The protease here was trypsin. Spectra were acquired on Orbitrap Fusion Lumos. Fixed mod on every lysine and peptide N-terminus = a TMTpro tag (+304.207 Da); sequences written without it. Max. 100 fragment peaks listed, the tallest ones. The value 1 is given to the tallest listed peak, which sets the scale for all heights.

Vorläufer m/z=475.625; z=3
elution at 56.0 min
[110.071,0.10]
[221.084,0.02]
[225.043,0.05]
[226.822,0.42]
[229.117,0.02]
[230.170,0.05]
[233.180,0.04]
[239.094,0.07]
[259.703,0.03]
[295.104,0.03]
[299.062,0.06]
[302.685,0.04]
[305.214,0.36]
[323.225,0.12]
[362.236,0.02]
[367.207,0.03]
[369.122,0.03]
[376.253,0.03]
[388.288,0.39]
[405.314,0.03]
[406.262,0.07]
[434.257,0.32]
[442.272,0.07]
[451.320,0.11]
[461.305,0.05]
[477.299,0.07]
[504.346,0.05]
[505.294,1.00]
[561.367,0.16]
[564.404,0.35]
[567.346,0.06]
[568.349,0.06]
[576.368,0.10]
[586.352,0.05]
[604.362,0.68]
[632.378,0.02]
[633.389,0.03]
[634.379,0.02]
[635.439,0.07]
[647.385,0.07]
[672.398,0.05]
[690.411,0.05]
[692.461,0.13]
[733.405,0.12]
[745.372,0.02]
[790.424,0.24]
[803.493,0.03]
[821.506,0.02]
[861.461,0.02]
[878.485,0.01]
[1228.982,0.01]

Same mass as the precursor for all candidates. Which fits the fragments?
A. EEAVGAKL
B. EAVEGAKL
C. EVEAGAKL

It's B: EAVEGAKL.

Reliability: 99%
Assigned peaks: 229.117 is internal VE, 305.214 is intact tag, 406.262 is a1, 434.257 is b1, 477.299 is a2, 504.346 is internal AK, 505.294 is b2, 561.367 is internal GAK, 564.404 is y2, 576.368 is a3, 586.352 is b3-H2O, 604.362 is b3, 635.439 is y3, 647.385 is b7²⁺, 690.411 is internal EGAK, 692.461 is y4, 733.405 is b4, 790.424 is b5, 803.493 is y5-H2O, 821.506 is y5, 861.461 is b6